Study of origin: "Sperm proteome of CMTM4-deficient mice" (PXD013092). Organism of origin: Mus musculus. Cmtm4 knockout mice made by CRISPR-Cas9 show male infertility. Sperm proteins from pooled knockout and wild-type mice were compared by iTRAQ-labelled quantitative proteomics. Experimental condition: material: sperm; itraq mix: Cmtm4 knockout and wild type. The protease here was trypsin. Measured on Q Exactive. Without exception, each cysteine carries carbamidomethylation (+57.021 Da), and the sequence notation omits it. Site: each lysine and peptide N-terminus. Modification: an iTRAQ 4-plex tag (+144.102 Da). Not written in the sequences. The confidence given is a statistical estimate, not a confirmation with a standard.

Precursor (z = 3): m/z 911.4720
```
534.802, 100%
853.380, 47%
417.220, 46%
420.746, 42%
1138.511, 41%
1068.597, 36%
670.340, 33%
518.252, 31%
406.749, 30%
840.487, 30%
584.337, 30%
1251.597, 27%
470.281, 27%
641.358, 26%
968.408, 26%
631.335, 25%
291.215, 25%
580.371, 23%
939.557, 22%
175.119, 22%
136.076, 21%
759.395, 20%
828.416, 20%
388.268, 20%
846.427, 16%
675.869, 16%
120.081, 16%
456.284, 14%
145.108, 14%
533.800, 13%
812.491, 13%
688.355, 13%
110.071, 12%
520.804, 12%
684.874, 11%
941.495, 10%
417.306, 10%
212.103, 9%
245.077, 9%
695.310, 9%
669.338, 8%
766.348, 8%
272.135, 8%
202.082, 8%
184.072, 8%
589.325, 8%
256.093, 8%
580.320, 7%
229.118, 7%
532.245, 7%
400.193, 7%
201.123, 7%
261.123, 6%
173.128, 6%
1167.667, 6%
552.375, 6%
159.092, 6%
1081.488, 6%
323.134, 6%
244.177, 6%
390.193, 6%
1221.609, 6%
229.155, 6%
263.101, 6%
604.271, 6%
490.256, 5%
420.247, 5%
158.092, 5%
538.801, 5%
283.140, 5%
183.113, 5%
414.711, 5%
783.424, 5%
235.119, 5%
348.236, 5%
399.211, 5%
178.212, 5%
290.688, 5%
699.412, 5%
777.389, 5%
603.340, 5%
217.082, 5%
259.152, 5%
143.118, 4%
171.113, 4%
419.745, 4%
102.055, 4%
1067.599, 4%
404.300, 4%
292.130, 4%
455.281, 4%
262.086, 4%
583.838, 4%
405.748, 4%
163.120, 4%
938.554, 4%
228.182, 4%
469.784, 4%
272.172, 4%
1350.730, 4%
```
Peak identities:
* 175.119 = y1
* 417.220 = y3
* 532.245 = y4
* 695.310 = y5
* 766.348 = y6
* 853.380 = y7
* 968.408 = y8
* 1081.488 = y9
* 1138.511 = y10
* 1251.597 = y11
* 417.306 = b1
* 580.371 = b2
* 290.688 = b2++
* 840.487 = b4
* 420.746 = b4++
* 939.557 = b5
* 470.281 = b5++
* 1068.597 = b6
* 534.802 = b6++
* 1167.667 = b7
* 584.337 = b7++
* 641.358 = b8++
* 684.874 = b9++
* 158.092 = y1-NH3
* 272.135 = y2-NH3
* 399.211 = y3-H2O
* 400.193 = y3-NH3
* 1350.730 = b9-H2O
* 675.869 = b9-H2O++
* 552.375 = a2
* 812.491 = a4
* 143.118 = internal-LG-CO
* 171.113 = internal-LG
* 173.128 = internal-SI-CO
* 183.113 = internal-SI-H2O
* 184.072 = internal-NS-H2O
* 201.123 = internal-SI
* 202.082 = internal-NS
* 229.118 = internal-VE
* 261.123 = internal-YP
* 102.055 = imm(E)
* 136.076 = imm(Y)
* 145.108 = intact tag
First choice: KYPYVEVNSILGIDSAYDQNR
P(correct): 99%
Close rivals: none found
Molecular formula: C117[13C]6H190N30[15N]2O38
Calculated monoisotopic mass: 2731.4061 Da
Error: -4.4 ppm
Bonds covered: 18 of 20
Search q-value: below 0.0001